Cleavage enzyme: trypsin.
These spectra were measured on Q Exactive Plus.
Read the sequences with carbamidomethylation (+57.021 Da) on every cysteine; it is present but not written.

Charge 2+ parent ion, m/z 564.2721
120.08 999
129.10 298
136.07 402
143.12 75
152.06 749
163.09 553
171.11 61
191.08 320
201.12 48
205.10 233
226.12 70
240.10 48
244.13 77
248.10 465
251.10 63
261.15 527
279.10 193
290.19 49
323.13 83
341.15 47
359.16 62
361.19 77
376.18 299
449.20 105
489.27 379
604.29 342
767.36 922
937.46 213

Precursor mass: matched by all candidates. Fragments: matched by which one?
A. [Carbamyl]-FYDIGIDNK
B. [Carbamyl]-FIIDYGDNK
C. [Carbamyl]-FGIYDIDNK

Final answer: C, [Carbamyl]-FGIYDIDNK. The b and y ions that match come to 5 for A, 4 for B and 9 for C.

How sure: 90%
Fragment ions: imm F 120.08 | y1-H2O 129.10 | int. GI-CO 143.12 | a1 163.09 | int. GI 171.11 | b1 191.08 | y2-NH3 244.13 | b2 248.10 | int. YD-CO 251.10 | y2 261.15 | int. YD 279.10 | y3-NH3 359.16 | b3 361.19 | y3 376.18 | int. GIYD 449.20 | y4 489.27 | y5 604.29 | y6 767.36 | y8 937.46